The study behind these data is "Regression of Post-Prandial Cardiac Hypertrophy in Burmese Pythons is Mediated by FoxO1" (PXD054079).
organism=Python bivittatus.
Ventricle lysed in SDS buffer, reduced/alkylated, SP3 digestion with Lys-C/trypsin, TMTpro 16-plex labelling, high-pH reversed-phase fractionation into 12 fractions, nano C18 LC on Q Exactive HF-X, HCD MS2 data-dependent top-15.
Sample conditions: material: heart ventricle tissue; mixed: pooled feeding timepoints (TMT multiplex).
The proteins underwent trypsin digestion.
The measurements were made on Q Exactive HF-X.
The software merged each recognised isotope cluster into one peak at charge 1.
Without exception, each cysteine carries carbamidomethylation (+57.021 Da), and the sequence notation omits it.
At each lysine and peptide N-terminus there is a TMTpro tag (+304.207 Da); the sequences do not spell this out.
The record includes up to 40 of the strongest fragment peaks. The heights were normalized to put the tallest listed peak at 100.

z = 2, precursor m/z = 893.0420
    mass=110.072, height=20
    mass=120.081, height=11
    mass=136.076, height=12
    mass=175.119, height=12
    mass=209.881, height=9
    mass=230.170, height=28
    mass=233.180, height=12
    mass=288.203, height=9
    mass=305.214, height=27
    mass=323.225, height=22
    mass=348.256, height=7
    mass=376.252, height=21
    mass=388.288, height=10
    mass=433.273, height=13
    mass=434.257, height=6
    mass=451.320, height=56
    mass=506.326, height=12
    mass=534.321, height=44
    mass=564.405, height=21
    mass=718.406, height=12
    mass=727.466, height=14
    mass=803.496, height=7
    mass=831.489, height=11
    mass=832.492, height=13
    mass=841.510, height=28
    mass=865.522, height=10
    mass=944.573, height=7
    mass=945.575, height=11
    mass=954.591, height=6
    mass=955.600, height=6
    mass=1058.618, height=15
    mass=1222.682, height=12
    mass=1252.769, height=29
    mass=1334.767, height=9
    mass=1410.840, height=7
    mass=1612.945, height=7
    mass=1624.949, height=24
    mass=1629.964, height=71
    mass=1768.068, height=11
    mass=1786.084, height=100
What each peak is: imm Y = 136.076, intact tag = 305.214, a1+ = 348.256, b1+ = 376.252, b2+ = 433.273, y1+ = 451.320, a3+ = 506.326, b3+ = 534.321, y2+ = 564.405, b5+ = 718.406, y3+ = 727.466, a6+ = 803.496, b6+ = 831.489, y4+ = 841.510, b7+ = 944.573, y5+ = 954.591, y5+ isotope = 955.600, b8+ = 1058.618, b10+ = 1334.767
Call: AGTPSLINYLK (0.99)
Modifications: only the fixed ones
Elemental formula: C70[13C]14H139N15[15N]4O22
Theoretical neutral mass: 1784.0693 Da
Precursor mass error: +0.1 ppm
Intensity explained: 43%
Cleavages seen: 9 of 10
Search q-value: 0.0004
Stretches of unproven order: P4-S5